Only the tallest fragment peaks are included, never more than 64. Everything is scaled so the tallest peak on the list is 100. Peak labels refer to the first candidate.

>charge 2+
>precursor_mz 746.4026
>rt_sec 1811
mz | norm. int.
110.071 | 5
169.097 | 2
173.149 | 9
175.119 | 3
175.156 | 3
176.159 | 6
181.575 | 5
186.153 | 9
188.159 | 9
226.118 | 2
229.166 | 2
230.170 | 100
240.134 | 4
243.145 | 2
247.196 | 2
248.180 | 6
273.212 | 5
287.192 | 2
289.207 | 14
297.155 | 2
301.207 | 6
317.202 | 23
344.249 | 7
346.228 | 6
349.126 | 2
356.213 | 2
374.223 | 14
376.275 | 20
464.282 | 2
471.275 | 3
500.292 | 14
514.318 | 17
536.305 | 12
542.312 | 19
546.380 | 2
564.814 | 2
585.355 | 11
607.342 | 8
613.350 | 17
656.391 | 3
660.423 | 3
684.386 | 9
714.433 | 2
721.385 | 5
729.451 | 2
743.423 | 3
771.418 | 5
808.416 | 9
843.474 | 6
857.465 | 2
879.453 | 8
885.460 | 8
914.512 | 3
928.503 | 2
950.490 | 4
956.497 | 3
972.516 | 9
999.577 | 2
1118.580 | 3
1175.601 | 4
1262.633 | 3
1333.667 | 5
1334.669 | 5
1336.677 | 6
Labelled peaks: 376.275 -> y1; 536.305 -> y2; 607.342 -> y3; 721.385 -> y4; 808.416 -> y5; 879.453 -> y6; 950.490 -> y7; 1118.580 -> y9; 1175.601 -> y10; 317.202 -> b1; 374.223 -> b2; 471.275 -> b3; 542.312 -> b4; 613.350 -> b5; 684.386 -> b6; 771.418 -> b7; 885.460 -> b8; 956.497 -> b9; 356.213 -> b2-H2O; 289.207 -> a1; 346.228 -> a2; 514.318 -> a4; 585.355 -> a5; 656.391 -> a6; 743.423 -> a7; 857.465 -> a8; 928.503 -> a9; 226.118 -> GPA internal; 240.134 -> PAA internal; 297.155 -> GPAA internal; 230.170 -> tag ion
ID: [TMT6plex]-SGPAAASNAC[Carbamidomethyl]K[TMT6plex]
Estimated probability: 0.99
Runners-up: none
Modified residues: a TMT 6/10/11-plex tag on the N-terminus, carbamidomethylation on C10 and a TMT 6/10/11-plex tag on K11; Precursor mass error: -0.7 ppm; Cleavages seen: 10 of 10; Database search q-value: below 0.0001; From protein: Consortin (Cnst, Q8CBC4); Position in protein: 376-386; Protein's organism: Mus musculus

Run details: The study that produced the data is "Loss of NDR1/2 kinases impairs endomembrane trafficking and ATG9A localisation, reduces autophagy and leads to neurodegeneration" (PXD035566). The sample was prepared from Mus musculus. The sample: strain: C57BL/6J background; material: hippocampus; time: postnatal day 20; extract: total proteome (phospho-enrichment flow-through), high-pH reversed-phase fraction; tmt mix: 5 control and 5 Ndr1/2 double knockout hippocampi; fraction: high-pH fraction 4. Enzymatic digestion was performed using trypsin. Data were collected with HCD fragmentation on Orbitrap Eclipse.